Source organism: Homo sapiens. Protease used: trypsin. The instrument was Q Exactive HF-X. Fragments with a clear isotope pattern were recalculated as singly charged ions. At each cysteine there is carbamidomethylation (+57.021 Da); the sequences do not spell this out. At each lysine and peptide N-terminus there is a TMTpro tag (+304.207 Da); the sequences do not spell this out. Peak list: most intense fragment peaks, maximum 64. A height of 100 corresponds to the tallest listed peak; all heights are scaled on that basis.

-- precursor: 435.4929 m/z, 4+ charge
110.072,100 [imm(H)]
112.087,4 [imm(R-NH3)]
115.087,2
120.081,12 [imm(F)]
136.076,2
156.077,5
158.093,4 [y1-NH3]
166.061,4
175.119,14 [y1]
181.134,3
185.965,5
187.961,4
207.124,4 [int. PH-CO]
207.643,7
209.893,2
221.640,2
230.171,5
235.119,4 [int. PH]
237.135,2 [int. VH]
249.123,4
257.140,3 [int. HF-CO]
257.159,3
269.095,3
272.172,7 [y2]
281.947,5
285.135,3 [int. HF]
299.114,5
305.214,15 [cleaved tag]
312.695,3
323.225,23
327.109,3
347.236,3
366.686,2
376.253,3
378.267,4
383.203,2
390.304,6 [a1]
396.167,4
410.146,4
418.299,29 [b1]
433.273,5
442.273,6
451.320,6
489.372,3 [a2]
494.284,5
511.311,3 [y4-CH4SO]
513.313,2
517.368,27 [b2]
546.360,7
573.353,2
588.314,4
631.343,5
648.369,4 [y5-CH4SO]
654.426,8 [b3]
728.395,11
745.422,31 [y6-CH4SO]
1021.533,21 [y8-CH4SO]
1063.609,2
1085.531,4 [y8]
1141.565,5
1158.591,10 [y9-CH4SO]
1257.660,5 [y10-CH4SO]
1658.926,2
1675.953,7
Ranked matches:
1. LVHFEPHM(ox)RPR - 99%
Modifications: oxidation on M8
Chemical formula: C72[13C]7H124N22[15N]2O18S
Theoretical neutral mass: 1737.9422 Da
Matched intensity: 64%
Cleavages seen: 5 of 10
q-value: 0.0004
Protein match: Mitochondrial amidoxime-reducing component 1 (MTARC1, Q5VT66)
Stretches of unproven order: F4-R9